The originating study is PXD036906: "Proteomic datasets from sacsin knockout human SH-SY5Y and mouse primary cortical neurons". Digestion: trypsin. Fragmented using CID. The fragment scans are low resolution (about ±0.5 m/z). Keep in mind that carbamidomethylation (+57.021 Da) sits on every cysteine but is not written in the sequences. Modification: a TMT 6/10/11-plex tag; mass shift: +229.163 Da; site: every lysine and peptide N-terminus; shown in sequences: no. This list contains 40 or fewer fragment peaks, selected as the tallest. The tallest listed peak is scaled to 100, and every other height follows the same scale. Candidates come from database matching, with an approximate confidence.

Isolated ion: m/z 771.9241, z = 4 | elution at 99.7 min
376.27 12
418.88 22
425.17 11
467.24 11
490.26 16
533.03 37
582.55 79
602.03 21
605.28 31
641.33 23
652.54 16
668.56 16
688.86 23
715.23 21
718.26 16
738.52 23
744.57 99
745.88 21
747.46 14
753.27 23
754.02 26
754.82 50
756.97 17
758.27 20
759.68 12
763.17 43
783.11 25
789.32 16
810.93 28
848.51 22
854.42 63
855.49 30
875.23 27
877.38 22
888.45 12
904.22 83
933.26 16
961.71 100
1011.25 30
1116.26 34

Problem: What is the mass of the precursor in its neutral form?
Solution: M = (m/z − 1.00728) × 4 = 3083.667 Da.

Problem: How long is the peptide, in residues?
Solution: 26 residues in total.

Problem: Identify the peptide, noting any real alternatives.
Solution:
  VLPLTTPLVDGEDESSGASVVAIDNK (99%)

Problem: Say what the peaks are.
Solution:
mz,ion
376.27,y1
490.26,y2
602.03,y10^2+
605.28,y3
652.54,b4
688.86,y12^2+
718.26,y4
753.27,y13^2+ or b5
789.32,y5
810.93,y14^2+
854.42,b6
855.49,b6 iso1
875.23,y15^2+
888.45,y6
904.22,y16^2+
961.71,y17^2+
1011.25,y18^2+
1116.26,y20^2+

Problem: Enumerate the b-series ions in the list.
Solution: b4 and b6.

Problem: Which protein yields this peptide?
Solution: TSC22 domain family protein 1 (Tsc22d1, P62500), residues 962 to 987.

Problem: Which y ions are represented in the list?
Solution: y1, y2, y3, y4, y5, y6, y10, y12, y14, y15, y16, y17, y18 and y20.